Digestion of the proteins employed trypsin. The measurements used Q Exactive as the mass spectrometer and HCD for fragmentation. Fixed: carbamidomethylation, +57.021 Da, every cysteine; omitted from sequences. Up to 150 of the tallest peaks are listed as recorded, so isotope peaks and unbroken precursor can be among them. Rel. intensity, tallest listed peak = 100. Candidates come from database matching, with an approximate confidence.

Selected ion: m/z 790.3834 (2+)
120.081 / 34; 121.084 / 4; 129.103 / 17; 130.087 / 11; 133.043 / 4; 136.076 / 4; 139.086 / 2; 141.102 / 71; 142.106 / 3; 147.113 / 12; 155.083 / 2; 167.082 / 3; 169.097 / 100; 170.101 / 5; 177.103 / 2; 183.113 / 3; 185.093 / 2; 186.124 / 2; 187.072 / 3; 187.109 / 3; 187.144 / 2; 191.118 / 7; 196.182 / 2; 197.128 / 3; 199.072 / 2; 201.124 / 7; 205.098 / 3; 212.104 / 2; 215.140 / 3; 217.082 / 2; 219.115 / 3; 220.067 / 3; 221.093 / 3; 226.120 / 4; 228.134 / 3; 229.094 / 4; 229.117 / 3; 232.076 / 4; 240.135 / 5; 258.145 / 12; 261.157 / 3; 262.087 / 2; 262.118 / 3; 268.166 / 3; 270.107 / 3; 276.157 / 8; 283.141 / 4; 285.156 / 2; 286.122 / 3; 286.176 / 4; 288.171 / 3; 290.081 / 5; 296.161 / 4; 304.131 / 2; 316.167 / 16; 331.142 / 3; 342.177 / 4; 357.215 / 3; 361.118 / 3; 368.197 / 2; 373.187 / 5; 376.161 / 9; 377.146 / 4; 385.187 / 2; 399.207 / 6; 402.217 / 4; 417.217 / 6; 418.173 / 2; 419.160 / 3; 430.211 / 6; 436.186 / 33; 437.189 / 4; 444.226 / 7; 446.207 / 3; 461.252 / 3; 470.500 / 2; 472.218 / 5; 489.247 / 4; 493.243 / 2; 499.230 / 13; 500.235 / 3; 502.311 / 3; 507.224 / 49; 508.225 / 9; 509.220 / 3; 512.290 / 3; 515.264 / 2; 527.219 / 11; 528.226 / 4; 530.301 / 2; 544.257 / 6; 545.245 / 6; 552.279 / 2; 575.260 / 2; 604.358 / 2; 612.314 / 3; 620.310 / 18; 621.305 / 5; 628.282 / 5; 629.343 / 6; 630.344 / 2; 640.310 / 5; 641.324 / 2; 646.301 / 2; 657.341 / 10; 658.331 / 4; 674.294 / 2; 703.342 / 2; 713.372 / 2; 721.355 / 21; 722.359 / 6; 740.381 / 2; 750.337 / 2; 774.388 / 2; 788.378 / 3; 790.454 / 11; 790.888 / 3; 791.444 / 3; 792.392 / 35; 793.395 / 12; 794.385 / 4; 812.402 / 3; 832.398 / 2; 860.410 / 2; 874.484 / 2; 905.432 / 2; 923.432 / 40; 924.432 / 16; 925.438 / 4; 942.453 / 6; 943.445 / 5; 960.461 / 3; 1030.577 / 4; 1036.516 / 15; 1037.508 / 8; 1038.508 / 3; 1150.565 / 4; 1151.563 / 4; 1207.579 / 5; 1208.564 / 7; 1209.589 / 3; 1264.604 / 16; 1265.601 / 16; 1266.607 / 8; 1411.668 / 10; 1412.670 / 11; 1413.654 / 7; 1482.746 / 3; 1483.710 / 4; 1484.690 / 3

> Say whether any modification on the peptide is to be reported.
No, none to report.

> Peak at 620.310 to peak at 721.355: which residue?
The observed gap, 101.045, agrees with the residue mass of threonine (T), 101.048.

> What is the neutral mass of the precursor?
Neutral mass = 2 × (m/z − 1.00728) = 1578.752 Da.

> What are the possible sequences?
PAFGGNLMATIACEK - 99%

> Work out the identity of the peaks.
120.081 (immonium F) | 121.084 (immonium F iso1) | 129.103 (y1-H2O) | 130.087 (y1-NH3) | 133.043 (immonium C(cam)) | 141.102 (a2) | 142.106 (a2 iso1) | 147.113 (y1) | 169.097 (b2) | 170.101 (b2 iso1) | 177.103 (internal-FG-CO) | 187.144 (internal-TI-CO) | 191.118 (internal-AF-CO) | 197.128 (internal-TI-H2O) | 205.098 (internal-FG) | 215.140 (internal-TI) | 219.115 (internal-AF) | 228.134 (internal-NL) | 229.094 (internal-GGN) | 232.076 (internal-AC) | 258.145 (y2-H2O) | 262.087 (internal-CE-CO) | 262.118 (internal-FGG) | 268.166 (internal-ATI-H2O) | 276.157 (y2) | 285.156 (internal-GNL) | 286.122 (internal-MAT-H2O) | 286.176 (internal-ATI) | 288.171 (a3) | 290.081 (internal-CE) | 304.131 (internal-MAT) | 316.167 (b3) | 342.177 (internal-GGNL) | 357.215 (internal-ATIA) | 361.118 (internal-ACE) | 373.187 (b4) | 376.161 (internal-FGGN) | 402.217 (a5) | 417.217 (internal-LMAT) | 418.173 (y3-H2O) | 419.160 (y3-NH3) | 430.211 (b5) | 436.186 (y3) | 437.189 (y3 iso1) | 446.207 (internal-TIAC) | 507.224 (y4) | 508.225 (y4 iso1) | 527.219 (b6-NH3) | 528.226 (b6-NH3 iso1) | 544.257 (b6) | 620.310 (y5) | 629.343 (a7) | 630.344 (a7 iso1) | 640.310 (b7-NH3) | 657.341 (b7) | 703.342 (y6-H2O) | 721.355 (y6) | 722.359 (y6 iso1) | 774.388 (y7-H2O) | 788.378 (b8) | 792.392 (y7) | 793.395 (y7 iso1) | 905.432 (y8-H2O) | 923.432 (y8) | 924.432 (y8 iso1) | 925.438 (y8 iso2) | 942.453 (b10-H2O) | 960.461 (b10) | 1036.516 (y9) | 1150.565 (y10) | 1151.563 (y10 iso1) | 1207.579 (y11) | 1264.604 (y12) | 1265.601 (y12 iso1) | 1266.607 (y12 iso2) | 1411.668 (y13) | 1412.670 (y13 iso1)

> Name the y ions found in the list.
y1, y2, y3, y4, y5, y6, y7, y8, y9, y10, y11, y12 and y13.

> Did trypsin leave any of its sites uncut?
None were missed.

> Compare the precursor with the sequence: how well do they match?
The calculated m/z comes out at 790.3840, for an error of -0.8 ppm.

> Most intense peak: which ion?
The peak at m/z 169.097 is assigned to b2, which represents the first 2 residues (PA), charge 1+.